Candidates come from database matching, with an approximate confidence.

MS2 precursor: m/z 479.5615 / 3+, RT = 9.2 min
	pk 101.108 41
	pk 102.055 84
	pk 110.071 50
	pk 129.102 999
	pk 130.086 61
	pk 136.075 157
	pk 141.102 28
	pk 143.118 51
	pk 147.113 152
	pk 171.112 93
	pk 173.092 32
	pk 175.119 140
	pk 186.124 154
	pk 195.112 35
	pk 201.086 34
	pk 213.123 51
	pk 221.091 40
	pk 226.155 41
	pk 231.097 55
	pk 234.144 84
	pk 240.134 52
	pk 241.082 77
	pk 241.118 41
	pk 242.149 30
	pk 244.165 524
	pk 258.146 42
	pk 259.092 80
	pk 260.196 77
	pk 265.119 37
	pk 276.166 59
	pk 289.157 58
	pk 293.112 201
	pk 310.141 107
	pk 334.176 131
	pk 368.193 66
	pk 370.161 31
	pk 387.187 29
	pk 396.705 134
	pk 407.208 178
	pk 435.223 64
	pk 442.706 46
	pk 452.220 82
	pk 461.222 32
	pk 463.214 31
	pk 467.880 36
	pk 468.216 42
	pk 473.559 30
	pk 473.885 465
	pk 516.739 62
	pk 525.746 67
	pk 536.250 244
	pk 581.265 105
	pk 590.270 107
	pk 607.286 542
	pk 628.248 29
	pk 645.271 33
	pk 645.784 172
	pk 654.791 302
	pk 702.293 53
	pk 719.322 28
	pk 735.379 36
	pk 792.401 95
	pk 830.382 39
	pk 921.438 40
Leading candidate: KEEEEGKAEMTR, 0.99
PTMs: none; Theoretical neutral mass: 1435.6613 Da; Precursor error: +0.9 ppm; Matched intensity: 55%; Cleavages seen: 11 of 11; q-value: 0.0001; Neutral mass: 1435.663 Da; Order not fixed by the main ion series: none
Peak annotations:
	pk 101.108 41 <a1>
	pk 102.055 84 <imm E>
	pk 110.071 50 <?>
	pk 129.102 999 <?>
	pk 130.086 61 <?>
	pk 136.075 157 <?>
	pk 141.102 28 <?>
	pk 143.118 51 <?>
	pk 147.113 152 <?>
	pk 171.112 93 <?>
	pk 173.092 32 <int AE-CO>
	pk 175.119 140 <y1>
	pk 186.124 154 <int GK>
	pk 195.112 35 <?>
	pk 201.086 34 <int AE>
	pk 213.123 51 <?>
	pk 221.091 40 <?>
	pk 226.155 41 <?>
	pk 231.097 55 <int EE-CO>
	pk 234.144 84 <?>
	pk 240.134 52 <b2-H2O>
	pk 241.082 77 <int EE-H2O>
	pk 241.118 41 <b2-NH3>
	pk 242.149 30 <?>
	pk 244.165 524 <?>
	pk 258.146 42 <b2>
	pk 259.092 80 <int EE>
	pk 260.196 77 <?>
	pk 265.119 37 <?>
	pk 276.166 59 <y2>
	pk 289.157 58 <?>
	pk 293.112 201 <?>
	pk 310.141 107 <?>
	pk 334.176 131 <?>
	pk 368.193 66 <y6++>
	pk 370.161 31 <b3-NH3>
	pk 387.187 29 <b3>
	pk 396.705 134 <y7++>
	pk 407.208 178 <y3>
	pk 435.223 64 <?>
	pk 442.706 46 <b8-NH3++>
	pk 452.220 82 <y8-H2O++>
	pk 461.222 32 <y8++>
	pk 463.214 31 <?>
	pk 467.880 36 <?>
	pk 468.216 42 <?>
	pk 473.559 30 <prec-H2O+++>
	pk 473.885 465 <prec-NH3+++>
	pk 516.739 62 <y9-H2O++>
	pk 525.746 67 <y9++>
	pk 536.250 244 <y4>
	pk 581.265 105 <b10++>
	pk 590.270 107 <y10++>
	pk 607.286 542 <y5>
	pk 628.248 29 <b5-NH3>
	pk 645.271 33 <b5>
	pk 645.784 172 <y11-H2O++>
	pk 654.791 302 <y11++>
	pk 702.293 53 <b6>
	pk 719.322 28 <?>
	pk 735.379 36 <y6>
	pk 792.401 95 <y7>
	pk 830.382 39 <b7>
	pk 921.438 40 <y8>

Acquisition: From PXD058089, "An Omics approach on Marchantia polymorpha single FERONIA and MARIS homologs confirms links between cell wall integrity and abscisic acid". Origin (species): Marchantia polymorpha. Recorded for this sample: run type: fraction series; material: thallus with rhizoids; pooled conditions: Tak-1, Tak-2, Mpfer-1, Mpmri-1; extract: strong cation exchange fractionation; fraction: SCX fraction 7. Digested with trypsin. Instrument = Q Exactive Plus; fragmentation = HCD.